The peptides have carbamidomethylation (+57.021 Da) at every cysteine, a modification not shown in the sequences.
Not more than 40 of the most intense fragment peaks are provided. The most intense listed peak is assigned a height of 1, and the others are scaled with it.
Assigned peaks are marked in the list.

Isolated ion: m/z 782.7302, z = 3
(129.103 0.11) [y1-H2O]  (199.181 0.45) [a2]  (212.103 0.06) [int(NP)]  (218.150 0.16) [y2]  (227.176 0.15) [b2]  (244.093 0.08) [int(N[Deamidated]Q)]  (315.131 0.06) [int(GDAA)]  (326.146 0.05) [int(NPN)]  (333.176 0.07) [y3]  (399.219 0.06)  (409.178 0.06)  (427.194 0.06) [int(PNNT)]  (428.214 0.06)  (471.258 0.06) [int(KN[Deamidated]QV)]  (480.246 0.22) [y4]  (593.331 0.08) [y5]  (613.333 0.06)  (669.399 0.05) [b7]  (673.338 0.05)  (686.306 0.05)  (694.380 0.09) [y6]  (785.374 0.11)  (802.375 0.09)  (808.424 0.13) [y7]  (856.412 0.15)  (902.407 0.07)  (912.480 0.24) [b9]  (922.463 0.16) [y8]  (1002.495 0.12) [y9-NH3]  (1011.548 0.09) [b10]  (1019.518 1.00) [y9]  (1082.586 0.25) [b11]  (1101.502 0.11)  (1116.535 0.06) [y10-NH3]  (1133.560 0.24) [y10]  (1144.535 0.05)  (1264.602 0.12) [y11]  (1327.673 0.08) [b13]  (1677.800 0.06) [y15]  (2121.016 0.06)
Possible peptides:
- LIGDAAKN[Deamidated]QVAMNPNNTIFDAK: 85%
- LIGDAAKNQ[Deamidated]VAMNPNNTIFDAK: 10%
The site of the modification is ambiguous.
Modified residues: deamidation on N8 | Chemical formula: C101H164N28O34S | Calculated mass: 2345.1685 Da | Intensity explained: 82% | Bonds covered: 14 of 21 | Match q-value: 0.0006 | Neutral mass: 2345.169 Da | Order taken from the database: G3-K7, N8-Q9, A21-K22

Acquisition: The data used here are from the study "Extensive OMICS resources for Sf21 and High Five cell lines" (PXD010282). The study covers Spodoptera frugiperda and Trichoplusia ni. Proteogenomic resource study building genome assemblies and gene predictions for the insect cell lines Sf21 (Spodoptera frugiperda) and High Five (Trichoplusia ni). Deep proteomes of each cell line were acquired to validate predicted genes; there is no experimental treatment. Peptides were produced with trypsin as the protease. Processing: isotope clusters collapsed and converted to charge 1; other peaks left as measured.